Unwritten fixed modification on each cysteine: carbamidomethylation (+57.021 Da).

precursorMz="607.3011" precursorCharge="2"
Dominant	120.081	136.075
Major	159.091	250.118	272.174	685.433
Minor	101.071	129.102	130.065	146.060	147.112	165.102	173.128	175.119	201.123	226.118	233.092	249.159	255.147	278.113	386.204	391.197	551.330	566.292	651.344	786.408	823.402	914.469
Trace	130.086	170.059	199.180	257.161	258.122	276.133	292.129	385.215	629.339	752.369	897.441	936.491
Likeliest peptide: NYLAWYQQK
ID confidence: 99%
Modifications: none; Theoretical neutral mass: 1212.5928 Da; Precursor mass error: -4.2 ppm; Neutral mass: 1212.588 Da; Stretches of unproven order: N1-Y2, Y6-Q8
Marked peaks: 101.071 imm. Q, 129.102 y1-H2O, 130.086 y1-NH3, 136.075 imm. Y, 147.112 y1, 159.091 imm. W, 250.118 a2, 257.161 y2-H2O, 278.113 b2, 386.204 y3-NH3, 391.197 b3, 566.292 y4, 752.369 y5, 823.402 y6, 936.491 y7

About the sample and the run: Species listed for the study: Mycobacterium tuberculosis and Homo sapiens. The sample: extract: FASP tryptic digest. For digestion, trypsin was used. The mass spectrometer used was Q Exactive, with HCD as the fragmentation method.